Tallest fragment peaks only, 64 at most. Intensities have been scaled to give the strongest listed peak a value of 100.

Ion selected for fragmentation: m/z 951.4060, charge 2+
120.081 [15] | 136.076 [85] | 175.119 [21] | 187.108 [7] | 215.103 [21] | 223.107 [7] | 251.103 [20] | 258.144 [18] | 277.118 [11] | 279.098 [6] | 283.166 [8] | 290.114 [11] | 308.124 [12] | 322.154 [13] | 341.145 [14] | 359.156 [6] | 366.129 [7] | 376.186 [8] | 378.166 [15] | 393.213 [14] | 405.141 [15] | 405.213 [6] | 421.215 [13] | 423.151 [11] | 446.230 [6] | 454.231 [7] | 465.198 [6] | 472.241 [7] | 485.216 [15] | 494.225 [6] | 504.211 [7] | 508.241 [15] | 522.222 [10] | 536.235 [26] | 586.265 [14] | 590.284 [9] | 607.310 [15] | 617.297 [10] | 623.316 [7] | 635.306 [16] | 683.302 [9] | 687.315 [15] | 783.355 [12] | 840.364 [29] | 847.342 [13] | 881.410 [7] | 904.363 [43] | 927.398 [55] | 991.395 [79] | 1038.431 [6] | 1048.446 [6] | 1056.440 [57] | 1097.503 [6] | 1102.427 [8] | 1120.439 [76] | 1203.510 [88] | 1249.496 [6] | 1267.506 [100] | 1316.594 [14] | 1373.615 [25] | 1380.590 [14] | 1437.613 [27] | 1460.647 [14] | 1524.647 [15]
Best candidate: VDYSGLFESGC(cam)TTYM(ox)R, probability 0.99
Molecular formula: C81H120N20O29S2 | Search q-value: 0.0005 | Measured neutral mass: 1900.797 Da
Annotation: 120.081 imm. F, 136.076 imm. Y, 175.119 y_1, 187.108 a_2, 215.103 b_2, 223.107 int YS-CO, 251.103 int YS, 258.144 int SGL, 277.118 int FE, 279.098 int DY, 290.114 int YSG-H2O, 308.124 int YSG, 322.154 y_2, 366.129 int DYS, 378.166 b_3, 405.213 int SGLF, 423.151 int DYSG, 465.198 b_4, 485.216 y_3, 494.225 a_5, 504.211 b_5-H2O, 522.222 b_5, 586.265 y_4, 607.310 a_6, 617.297 b_6-H2O, 623.316 y_5-CH4SO, 635.306 b_6, 687.315 y_5, 840.364 y_7-CH4SO, 847.342 y_6, 904.363 y_7, 927.398 y_8-CH4SO, 991.395 y_8, 1056.440 y_9-CH4SO, 1102.427 y_9-H2O, 1120.439 y_9, 1203.510 y_10-CH4SO, 1249.496 y_10-H2O, 1267.506 y_10, 1316.594 y_11-CH4SO, 1373.615 y_12-CH4SO, 1380.590 y_11, 1437.613 y_12, 1460.647 y_13-CH4SO, 1524.647 y_13

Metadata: The study's record names Spodoptera frugiperda and Trichoplusia ni. The sample: strain: Sf21; material: cells; extract: tryptic peptides, high pH reversed-phase prefractionated; method: MaxQuant Andromeda peak list, HCD FTMS. Digestion of the proteins employed trypsin. These are deconvoluted peaks, so an ion of higher charge, the precursor included, can appear at its 1+ m/z.